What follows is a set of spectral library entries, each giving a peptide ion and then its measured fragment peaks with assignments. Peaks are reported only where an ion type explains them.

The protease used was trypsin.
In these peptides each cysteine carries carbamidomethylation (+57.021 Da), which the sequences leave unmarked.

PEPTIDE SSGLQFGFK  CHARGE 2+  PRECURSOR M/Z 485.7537
84.04 | 20 = imm. Q-NH3
84.08 | 33 = imm. K-NH3
86.10 | 92 = imm. L/I
101.07 | 27 = imm. Q
120.08 | 42 = imm. F
129.10 | 39 = y1-H2O
130.09 | 17 = y1-NH3
143.12 | 25 = GL-CO internal
147.08 | 100 = a2
147.11 | 30 = y1
157.06 | 22 = b2-H2O
171.11 | 7 = GL internal
175.07 | 44 = b2
214.08 | 34 = b3-H2O
232.09 | 8 = b3
242.15 | 5 = LQ internal
294.18 | 19 = y2
299.17 | 4 = GLQ internal
351.20 | 34 = y3
498.27 | 52 = y4
609.30 | 20 = y5-NH3
626.33 | 22 = y5
796.44 | 38 = y7
Est. probability: 0.99

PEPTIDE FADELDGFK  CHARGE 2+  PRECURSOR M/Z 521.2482
84.04 | 4 = imm. E-H2O
84.08 | 7 = imm. K-NH3
86.10 | 71 = imm. L/I
88.04 | 1 = imm. D
102.05 | 3 = imm. E
120.08 | 100 = imm. F
129.10 | 8 = y1-H2O
130.09 | 5 = y1-NH3
147.11 | 8 = y1
191.12 | 26 = a2
215.14 | 2 = EL-CO internal
219.11 | 8 = b2
243.13 | 3 = EL internal
245.08 | 2 = DE internal
294.18 | 3 = y2
334.14 | 1 = b3
351.20 | 10 = y3
466.23 | 4 = y4
579.32 | 3 = y5
708.35 | 2 = y6
823.38 | 12 = y7
894.43 | 5 = y8
Est. probability: 0.99